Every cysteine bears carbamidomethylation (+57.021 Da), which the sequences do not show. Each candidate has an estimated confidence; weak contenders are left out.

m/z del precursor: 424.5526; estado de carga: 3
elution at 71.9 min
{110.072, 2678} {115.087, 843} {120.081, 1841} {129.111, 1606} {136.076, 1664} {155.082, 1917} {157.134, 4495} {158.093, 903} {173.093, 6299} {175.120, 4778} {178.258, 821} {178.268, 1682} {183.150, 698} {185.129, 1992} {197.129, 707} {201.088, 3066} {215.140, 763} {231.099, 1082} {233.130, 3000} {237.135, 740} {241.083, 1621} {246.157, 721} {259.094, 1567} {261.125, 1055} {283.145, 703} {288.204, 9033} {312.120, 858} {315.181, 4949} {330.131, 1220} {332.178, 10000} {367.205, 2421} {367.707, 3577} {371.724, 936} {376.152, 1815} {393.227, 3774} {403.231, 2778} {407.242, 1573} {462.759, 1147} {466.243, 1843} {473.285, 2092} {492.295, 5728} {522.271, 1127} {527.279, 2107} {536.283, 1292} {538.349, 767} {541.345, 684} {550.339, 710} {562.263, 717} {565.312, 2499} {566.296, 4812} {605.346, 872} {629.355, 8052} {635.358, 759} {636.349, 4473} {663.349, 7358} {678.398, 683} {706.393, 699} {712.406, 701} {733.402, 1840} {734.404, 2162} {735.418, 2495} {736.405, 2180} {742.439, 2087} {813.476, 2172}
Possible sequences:
#1 AEEEAIHVFAR [99%]
Modified residues: none | Elemental formula: C56H86N16O18 | Monoisotopic mass: 1270.6306 Da | Error: +4.2 ppm | Share of listed intensity explained: 37% | Bonds covered: 9 of 10 | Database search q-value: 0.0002 | Order not shown by the fragments: A1-E2
Peaks accounted for:
m/z 110.072: immonium H
m/z 120.081: immonium F
m/z 158.093: y1-17
m/z 173.093: a2
m/z 175.120: y1
m/z 201.088: b2
m/z 246.157: y2
m/z 312.120: b3-18
m/z 315.181: y5^2
m/z 330.131: b3
m/z 371.724: y6^2
m/z 393.227: y3
m/z 407.242: y7^2
m/z 462.759: y8-18^2
m/z 492.295: y4
m/z 527.279: y9-18^2
m/z 536.283: y9^2
m/z 629.355: y5
m/z 742.439: y6
m/z 813.476: y7

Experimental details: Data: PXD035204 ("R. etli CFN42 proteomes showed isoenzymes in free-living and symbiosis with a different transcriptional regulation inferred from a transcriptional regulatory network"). Taxonomy: Rhizobium etli CFN 42. The sample: strain: CFN42; material: bacteroids from root nodules; setting: symbiosis with Phaseolus vulgaris; time: 18 days post-inoculation. Protease for the digest: trypsin. Instrument used: LTQ. Fragmentation used: HCD.